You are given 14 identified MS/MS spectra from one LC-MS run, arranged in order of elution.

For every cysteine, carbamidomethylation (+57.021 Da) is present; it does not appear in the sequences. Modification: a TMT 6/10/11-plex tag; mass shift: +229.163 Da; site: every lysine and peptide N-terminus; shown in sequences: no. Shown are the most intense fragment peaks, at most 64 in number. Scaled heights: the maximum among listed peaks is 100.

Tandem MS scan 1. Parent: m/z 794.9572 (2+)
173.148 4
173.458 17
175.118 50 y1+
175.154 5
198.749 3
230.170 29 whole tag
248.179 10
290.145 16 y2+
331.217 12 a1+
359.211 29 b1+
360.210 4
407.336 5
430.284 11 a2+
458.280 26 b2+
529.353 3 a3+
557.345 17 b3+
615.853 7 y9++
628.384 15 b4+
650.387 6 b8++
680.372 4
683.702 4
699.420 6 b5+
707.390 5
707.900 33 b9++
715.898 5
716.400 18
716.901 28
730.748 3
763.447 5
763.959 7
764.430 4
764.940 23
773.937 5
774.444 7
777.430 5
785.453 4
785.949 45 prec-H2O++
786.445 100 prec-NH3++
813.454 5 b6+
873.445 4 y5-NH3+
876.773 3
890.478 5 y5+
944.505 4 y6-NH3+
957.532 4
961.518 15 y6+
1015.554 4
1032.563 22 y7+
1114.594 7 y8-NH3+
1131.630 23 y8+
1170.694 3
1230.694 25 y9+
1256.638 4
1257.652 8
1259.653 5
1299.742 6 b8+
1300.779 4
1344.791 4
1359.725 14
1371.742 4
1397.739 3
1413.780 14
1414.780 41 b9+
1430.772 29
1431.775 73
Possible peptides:
#1 EVVAANKEDR - 0.99
Calculated monoisotopic mass: 1587.8986 Da

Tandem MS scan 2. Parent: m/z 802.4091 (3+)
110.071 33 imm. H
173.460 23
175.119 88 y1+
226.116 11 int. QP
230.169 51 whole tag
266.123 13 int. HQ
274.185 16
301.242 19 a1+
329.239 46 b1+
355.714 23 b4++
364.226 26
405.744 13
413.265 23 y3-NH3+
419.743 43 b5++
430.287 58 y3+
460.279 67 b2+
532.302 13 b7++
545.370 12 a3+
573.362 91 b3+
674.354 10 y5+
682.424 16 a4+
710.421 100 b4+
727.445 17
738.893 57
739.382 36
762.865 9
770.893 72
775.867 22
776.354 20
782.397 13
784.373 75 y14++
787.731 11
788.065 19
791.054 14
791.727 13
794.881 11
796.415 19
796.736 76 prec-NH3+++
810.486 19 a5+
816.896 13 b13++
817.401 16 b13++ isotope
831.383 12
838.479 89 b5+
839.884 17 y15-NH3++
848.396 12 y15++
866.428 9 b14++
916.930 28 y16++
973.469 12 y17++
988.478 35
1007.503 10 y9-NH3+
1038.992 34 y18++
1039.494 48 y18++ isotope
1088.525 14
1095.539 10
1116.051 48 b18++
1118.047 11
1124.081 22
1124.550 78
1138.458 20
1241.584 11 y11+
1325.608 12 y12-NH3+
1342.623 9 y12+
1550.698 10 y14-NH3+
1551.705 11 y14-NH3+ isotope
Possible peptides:
#1 VMIHQPQTGCGGHVEDVRR - 0.99
Calculated monoisotopic mass: 2404.2055 Da

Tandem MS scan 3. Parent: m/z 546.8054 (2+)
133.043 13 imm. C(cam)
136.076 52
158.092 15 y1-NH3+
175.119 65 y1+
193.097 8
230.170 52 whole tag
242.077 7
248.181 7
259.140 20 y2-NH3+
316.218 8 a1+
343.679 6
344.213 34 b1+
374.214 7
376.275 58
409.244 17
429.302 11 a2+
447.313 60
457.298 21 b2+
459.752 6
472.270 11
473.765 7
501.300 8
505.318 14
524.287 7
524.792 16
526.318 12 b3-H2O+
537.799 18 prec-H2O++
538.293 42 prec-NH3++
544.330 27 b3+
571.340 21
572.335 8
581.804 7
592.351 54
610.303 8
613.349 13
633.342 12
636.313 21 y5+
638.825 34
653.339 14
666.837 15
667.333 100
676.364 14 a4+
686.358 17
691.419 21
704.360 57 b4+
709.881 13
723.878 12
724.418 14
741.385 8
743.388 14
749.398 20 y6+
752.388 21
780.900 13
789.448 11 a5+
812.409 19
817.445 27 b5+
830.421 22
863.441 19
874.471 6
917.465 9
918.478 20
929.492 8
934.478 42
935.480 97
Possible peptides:
#1 NISCLTR - 0.99
Calculated monoisotopic mass: 1091.5960 Da

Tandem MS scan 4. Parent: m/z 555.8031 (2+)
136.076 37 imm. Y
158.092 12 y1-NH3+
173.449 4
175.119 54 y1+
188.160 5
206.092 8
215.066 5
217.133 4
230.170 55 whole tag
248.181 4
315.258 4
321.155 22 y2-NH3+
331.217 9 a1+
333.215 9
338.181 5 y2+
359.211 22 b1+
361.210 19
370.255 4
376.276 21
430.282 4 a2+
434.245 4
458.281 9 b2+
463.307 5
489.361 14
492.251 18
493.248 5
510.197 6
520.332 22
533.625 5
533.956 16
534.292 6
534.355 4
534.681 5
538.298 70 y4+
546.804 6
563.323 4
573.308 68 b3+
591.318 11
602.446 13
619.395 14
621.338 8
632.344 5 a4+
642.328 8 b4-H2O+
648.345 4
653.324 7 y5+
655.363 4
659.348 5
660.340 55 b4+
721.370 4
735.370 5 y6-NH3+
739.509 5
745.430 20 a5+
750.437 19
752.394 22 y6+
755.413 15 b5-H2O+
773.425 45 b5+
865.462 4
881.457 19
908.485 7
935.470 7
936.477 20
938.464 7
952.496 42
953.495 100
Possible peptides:
#1 EVDSLYR - 0.99
Calculated monoisotopic mass: 1109.5920 Da

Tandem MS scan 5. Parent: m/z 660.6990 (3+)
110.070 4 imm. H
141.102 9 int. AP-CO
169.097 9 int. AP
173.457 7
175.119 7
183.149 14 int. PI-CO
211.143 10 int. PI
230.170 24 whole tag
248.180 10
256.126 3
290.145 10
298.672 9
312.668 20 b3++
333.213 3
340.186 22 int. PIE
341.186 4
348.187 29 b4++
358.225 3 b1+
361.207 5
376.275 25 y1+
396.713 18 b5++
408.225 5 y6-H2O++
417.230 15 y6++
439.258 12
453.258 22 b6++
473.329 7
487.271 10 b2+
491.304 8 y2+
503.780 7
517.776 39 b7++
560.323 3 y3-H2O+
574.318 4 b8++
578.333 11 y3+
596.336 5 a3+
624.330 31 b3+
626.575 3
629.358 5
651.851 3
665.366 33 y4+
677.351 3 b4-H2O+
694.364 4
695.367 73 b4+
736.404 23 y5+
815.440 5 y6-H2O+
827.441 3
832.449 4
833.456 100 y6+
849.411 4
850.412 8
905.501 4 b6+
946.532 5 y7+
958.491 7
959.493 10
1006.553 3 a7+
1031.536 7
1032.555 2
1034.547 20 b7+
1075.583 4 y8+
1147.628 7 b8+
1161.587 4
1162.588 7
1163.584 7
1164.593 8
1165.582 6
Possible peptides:
#1 QEHAPIEIPASSDK - 0.99
Calculated monoisotopic mass: 1979.0730 Da

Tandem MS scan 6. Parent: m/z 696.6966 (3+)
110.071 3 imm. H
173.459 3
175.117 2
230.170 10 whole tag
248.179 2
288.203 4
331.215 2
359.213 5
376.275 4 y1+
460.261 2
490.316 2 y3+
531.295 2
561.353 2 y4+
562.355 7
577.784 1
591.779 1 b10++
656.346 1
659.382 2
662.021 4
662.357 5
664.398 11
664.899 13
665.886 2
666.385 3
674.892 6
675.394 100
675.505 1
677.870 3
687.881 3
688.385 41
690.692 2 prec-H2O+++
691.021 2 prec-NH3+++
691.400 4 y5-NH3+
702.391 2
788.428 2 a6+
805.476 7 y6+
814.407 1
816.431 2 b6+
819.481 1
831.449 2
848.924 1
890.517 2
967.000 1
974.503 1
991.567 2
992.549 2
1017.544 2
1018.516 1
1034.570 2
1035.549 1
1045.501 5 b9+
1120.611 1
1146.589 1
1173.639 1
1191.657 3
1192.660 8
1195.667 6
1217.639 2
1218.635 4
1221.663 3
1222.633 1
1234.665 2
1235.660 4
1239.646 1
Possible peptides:
#1 SVGEVDGGDHTPFAGGK - 0.90
Calculated monoisotopic mass: 2087.0689 Da

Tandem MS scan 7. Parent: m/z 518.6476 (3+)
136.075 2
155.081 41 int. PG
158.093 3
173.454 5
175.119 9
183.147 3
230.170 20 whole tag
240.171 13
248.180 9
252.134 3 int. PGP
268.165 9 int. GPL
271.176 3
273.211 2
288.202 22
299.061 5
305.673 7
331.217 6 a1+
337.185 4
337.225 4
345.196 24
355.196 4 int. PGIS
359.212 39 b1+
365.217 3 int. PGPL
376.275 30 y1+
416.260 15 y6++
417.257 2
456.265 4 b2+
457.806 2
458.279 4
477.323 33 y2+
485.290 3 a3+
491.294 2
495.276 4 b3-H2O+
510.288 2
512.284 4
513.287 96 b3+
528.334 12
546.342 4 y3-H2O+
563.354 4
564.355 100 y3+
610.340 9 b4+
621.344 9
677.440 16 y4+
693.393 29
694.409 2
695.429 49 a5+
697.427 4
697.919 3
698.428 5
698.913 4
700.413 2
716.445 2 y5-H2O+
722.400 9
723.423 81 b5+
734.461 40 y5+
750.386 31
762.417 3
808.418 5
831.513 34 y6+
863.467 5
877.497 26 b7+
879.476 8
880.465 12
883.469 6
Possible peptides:
#1 EPGPLPGISTK - 0.99
Calculated monoisotopic mass: 1552.9230 Da

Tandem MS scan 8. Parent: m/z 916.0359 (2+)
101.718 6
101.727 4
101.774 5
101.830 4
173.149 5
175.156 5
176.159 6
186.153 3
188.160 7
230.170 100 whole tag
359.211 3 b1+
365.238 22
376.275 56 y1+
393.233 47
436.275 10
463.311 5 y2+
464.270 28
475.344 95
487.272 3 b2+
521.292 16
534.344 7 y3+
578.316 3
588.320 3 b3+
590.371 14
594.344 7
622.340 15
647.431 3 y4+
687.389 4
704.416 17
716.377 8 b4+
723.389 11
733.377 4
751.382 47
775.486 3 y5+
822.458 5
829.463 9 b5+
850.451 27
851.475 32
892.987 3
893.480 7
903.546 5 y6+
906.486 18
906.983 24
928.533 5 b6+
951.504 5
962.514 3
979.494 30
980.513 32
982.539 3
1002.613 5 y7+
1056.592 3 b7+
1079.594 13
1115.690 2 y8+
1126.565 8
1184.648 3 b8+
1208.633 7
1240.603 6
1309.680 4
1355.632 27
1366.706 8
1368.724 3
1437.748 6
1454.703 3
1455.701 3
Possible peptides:
#1 EQTQIVQQIASK - 0.90
Calculated monoisotopic mass: 1830.0617 Da
Probably co-isolated: YAGTEVEFNDVK [z=2] - b2+ 464.27, y2+ 475.34, b3+ 521.29, y3+ 590.37, b4+ 622.34, y4+ 704.42, b5+ 751.38, b6+ 850.45, b7+ 979.49, y7+ 1079.59, b8+ 1126.57, y8+ 1208.63, b9+ 1240.60, y9+ 1309.68, b10+ 1355.63, y10+ 1366.71, y11+ 1437.75, b11+ 1454.70

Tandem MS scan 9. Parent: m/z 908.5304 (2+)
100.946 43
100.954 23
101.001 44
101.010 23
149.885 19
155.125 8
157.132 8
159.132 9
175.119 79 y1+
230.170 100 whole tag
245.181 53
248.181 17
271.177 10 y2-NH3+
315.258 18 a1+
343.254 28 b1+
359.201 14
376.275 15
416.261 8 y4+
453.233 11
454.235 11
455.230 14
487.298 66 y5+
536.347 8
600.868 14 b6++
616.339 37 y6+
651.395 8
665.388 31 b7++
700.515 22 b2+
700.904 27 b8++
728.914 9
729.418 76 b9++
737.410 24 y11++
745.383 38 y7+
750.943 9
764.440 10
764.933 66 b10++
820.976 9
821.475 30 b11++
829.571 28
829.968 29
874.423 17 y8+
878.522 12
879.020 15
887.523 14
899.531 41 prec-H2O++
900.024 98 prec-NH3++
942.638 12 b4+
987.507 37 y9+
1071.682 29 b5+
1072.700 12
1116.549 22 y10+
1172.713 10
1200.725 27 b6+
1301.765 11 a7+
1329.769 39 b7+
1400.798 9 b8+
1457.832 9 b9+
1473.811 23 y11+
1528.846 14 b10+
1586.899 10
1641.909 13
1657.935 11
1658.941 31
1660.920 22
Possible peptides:
#1 IKEIEEEAGALR - 0.99
Calculated monoisotopic mass: 1815.0508 Da

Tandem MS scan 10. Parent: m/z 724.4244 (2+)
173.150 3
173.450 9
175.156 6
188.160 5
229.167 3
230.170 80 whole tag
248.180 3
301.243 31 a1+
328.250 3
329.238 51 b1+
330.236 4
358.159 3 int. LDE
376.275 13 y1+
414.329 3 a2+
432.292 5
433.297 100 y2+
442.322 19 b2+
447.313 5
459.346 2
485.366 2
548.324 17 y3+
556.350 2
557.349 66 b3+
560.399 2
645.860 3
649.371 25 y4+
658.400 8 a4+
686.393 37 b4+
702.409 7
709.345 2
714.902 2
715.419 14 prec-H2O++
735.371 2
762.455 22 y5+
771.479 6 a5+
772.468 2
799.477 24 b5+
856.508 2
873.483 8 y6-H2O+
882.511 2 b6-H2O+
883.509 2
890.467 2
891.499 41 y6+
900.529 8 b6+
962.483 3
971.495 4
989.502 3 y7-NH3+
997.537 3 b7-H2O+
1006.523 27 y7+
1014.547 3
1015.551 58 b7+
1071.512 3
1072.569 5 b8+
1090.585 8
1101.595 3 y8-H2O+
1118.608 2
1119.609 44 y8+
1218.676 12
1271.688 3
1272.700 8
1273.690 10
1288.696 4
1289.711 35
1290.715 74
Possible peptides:
#1 VLDELTDGK - 0.99
Calculated monoisotopic mass: 1446.8336 Da

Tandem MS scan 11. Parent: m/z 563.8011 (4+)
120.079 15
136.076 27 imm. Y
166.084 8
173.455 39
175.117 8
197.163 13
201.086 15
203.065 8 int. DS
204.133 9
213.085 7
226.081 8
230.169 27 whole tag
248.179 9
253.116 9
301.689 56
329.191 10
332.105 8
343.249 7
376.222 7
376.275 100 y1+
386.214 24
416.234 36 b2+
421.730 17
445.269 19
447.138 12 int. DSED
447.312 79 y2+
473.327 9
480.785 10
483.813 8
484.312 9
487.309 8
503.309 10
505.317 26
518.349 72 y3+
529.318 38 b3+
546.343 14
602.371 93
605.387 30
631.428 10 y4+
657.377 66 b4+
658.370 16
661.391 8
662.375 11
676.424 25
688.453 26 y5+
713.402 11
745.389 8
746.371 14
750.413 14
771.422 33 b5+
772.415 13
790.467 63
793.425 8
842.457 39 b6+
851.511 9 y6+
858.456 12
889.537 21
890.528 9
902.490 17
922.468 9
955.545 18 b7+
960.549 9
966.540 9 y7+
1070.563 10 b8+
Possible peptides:
#1 ADLQNAIDSEDYGLAAK - 0.99
Calculated monoisotopic mass: 2251.1738 Da

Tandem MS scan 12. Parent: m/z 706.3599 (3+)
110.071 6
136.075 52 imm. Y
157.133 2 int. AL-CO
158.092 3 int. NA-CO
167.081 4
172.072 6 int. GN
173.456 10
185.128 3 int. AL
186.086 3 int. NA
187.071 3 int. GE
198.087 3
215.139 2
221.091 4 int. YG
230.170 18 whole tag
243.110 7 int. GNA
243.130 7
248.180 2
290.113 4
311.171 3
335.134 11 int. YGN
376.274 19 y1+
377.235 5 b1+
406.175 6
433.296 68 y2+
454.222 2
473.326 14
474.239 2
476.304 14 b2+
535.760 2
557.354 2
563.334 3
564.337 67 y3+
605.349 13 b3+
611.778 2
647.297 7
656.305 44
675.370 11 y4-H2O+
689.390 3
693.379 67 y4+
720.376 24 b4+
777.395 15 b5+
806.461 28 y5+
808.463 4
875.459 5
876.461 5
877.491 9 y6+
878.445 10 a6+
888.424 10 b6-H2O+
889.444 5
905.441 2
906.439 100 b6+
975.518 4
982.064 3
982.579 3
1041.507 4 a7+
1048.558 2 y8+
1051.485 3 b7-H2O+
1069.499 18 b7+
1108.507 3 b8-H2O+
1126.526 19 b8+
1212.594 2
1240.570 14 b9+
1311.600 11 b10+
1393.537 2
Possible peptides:
#1 FVEDGEYGNALEMGK - 0.99
Calculated monoisotopic mass: 2116.0553 Da

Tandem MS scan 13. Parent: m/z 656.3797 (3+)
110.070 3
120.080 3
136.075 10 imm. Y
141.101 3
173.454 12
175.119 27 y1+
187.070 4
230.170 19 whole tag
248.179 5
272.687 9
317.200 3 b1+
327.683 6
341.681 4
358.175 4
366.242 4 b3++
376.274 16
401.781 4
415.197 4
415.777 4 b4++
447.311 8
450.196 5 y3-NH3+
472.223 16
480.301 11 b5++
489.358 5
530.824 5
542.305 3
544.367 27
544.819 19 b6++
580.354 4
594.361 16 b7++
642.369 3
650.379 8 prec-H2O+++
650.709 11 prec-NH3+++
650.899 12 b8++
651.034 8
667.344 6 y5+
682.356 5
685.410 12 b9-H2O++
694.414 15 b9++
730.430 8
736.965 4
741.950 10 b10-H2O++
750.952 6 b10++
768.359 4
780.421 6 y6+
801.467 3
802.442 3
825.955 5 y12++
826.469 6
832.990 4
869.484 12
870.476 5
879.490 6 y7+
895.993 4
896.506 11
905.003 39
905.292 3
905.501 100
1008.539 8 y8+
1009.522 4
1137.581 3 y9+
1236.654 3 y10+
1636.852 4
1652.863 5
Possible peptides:
#1 SGKVEEVLSLYER - 0.99
Calculated monoisotopic mass: 1966.1141 Da

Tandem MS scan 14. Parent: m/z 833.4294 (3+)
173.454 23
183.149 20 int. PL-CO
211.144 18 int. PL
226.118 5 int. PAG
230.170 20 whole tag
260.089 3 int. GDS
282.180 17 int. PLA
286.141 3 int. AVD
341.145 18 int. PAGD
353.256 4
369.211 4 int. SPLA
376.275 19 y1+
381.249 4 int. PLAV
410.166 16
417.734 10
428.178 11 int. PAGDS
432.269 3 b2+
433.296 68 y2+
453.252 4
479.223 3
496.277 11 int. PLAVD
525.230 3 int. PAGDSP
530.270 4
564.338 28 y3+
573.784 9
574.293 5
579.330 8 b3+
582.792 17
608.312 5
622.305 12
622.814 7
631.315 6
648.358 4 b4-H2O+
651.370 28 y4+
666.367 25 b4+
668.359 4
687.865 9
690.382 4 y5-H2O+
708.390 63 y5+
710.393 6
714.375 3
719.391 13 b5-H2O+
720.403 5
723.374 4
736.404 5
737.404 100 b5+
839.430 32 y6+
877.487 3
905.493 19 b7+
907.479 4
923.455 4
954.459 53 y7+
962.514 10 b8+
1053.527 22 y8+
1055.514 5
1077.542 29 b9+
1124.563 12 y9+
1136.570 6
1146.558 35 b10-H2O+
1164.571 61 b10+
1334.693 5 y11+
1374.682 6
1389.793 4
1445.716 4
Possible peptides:
#1 TTFSAPAGDSPLAVDMGSMGK - 0.99
Calculated monoisotopic mass: 2497.2598 Da

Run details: The analysed material came from Arabidopsis thaliana. Quantitative proteomics of Arabidopsis thaliana seedlings comparing the gr1 mutant with wild type. Samples were TMT 6-plex labelled, pooled and fractionated by high pH reverse-phase HPLC, so each run is one fraction of the mixed sample. Liquid nitrogen grinding, urea lysis, TCA precipitation, trypsin digestion, TMT 6-plex labelling, high pH RP-HPLC into 18 fractions, nanoLC-MS/MS on Q Exactive with EASY-nLC 1000. Sample details: material: seedling. The digesting enzyme was trypsin. The instrument in this experiment was Q Exactive; ions were fragmented by HCD.